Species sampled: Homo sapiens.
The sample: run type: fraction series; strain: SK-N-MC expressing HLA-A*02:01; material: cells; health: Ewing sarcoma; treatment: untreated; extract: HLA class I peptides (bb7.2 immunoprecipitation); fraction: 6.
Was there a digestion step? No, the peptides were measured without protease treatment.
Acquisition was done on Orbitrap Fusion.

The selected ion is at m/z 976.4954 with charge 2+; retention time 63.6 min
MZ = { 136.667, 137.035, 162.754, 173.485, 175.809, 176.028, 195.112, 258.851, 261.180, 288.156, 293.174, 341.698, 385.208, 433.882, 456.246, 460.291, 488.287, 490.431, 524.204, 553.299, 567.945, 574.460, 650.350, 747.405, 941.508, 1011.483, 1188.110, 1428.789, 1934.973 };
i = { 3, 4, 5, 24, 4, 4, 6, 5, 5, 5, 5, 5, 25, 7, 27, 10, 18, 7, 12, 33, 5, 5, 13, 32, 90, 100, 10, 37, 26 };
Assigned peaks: 456.25 y5 | 553.30 y6 | 650.35 y7 | 747.41 y8 | 941.51 y10 | 1428.79 y15 | 524.20 b5 | 1011.48 b10 | 195.11 int(PP) | 488.29 int(PPPPV)
Putative peptide: SM[Oxidation]TSTPPPPVPPPPPPPATA (90%)
Modifications: oxidation on M2 | Chemical formula: C89H138N20O27S | Matched intensity: 69% | Species: Homo sapiens